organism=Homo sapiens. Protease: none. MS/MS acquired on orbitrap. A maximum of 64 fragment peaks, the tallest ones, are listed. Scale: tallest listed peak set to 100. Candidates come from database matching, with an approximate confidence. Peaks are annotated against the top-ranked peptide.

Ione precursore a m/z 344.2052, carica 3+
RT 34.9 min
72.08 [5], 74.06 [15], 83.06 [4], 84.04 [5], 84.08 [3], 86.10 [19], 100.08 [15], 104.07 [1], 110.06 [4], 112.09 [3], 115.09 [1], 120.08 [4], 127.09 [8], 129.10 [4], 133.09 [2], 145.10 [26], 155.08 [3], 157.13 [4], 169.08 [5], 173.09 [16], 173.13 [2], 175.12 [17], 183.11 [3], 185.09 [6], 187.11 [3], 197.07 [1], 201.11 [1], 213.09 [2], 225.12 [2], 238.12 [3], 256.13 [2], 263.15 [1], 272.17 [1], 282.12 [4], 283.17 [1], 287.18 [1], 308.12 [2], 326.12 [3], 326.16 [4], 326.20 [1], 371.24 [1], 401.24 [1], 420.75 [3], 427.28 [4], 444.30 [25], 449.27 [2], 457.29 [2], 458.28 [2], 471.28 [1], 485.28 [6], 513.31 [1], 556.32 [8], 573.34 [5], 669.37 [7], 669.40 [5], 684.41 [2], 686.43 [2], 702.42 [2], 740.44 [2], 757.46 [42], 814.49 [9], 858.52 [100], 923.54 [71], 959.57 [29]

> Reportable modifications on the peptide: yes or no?
Negative.

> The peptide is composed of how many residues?
Residues: 9.

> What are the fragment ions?
y1	175.12
y3	444.30
y4	573.34
y4^2	287.18
y5	686.43
y6	757.46
y7	858.52
y8	959.57
b2	173.09
y3-17	427.28
y4-17	556.32
y5-17	669.40
y6-17	740.44
y7-18^2	420.75
y8-18^2	471.28
b2-18	155.08
b3-18	256.13
a2	145.10
Imm-T	74.06
Imm-E-18	84.04
Imm-L/I	86.10
Imm-R-17	112.09

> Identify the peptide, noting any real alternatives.
#1 ATTAIEIRR [high]